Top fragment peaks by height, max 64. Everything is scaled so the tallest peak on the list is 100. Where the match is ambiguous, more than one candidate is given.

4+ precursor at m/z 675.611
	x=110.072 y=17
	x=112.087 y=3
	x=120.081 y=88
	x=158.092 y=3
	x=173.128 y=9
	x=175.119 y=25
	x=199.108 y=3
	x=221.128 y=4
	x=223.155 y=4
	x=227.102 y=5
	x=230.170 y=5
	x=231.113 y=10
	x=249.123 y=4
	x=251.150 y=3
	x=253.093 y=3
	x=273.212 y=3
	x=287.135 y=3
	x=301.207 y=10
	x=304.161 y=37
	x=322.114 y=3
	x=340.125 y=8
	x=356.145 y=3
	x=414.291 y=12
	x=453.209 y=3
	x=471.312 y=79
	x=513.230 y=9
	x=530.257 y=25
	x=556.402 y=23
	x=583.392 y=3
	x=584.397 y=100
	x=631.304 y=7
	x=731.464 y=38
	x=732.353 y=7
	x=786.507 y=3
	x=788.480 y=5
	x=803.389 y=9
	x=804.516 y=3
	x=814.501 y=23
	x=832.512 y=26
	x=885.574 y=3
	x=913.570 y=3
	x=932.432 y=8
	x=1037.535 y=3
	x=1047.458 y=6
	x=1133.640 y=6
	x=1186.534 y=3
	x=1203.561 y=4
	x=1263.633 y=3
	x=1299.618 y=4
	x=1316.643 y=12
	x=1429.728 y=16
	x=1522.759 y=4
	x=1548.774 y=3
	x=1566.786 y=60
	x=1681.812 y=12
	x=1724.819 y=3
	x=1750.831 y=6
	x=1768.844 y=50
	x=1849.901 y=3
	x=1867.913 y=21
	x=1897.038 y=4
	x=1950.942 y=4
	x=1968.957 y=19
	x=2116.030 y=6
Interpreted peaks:
mz,ion
175.119,y1
304.161,y2
530.257,y4
631.304,y5
732.353,y6
803.389,y7
932.432,y8
1047.458,y9
1203.561,y10
1316.643,y11
1429.728,y12
1566.786,y13
1681.812,y14
1768.844,y15
1867.913,y16
1968.957,y17
2116.030,y18
301.207,b1
414.291,b2
471.312,b3
584.397,b4
731.464,b5
832.512,b6
1133.640,b9
1897.038,b15
158.092,y1-NH3
287.135,y2-NH3
513.230,y4-NH3
1186.534,y10-NH3
1299.618,y11-NH3
1548.774,y13-H2O
1750.831,y15-H2O
1849.901,y16-H2O
1950.942,y17-H2O
814.501,b6-H2O
913.570,b7-H2O
273.212,a1
556.402,a4
804.516,a6
199.108,TP internal
221.128,FT-CO internal
223.155,HI-CO internal
227.102,PE internal
231.113,FT-H2O internal
249.123,FT internal
251.150,HI internal
253.093,DH internal
322.114,SDH-H2O internal
340.125,SDH internal
356.145,PEE internal
453.209,SDHI internal
110.072,imm H
112.087,imm R-NH3
120.081,imm F
230.170,intact tag
Top candidate: [TMT6plex]-ALGIFTVSDHILRDEATTPEER
P(correct): 99%
Other contenders: -
PTMs: a TMT 6/10/11-plex tag on the N-terminus | Elemental formula: C115[13C]4H192N31[15N]O39 | Bonds covered: 20 of 21 | Order not shown by the fragments: P19-E20

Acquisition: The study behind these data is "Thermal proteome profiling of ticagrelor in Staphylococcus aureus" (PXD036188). The material is from Staphylococcus aureus. Experimental condition: tmt mix: ticagrelor doses and temperatures (2D thermal proteome profiling). enzyme=trypsin. For these measurements the instrument was Q Exactive.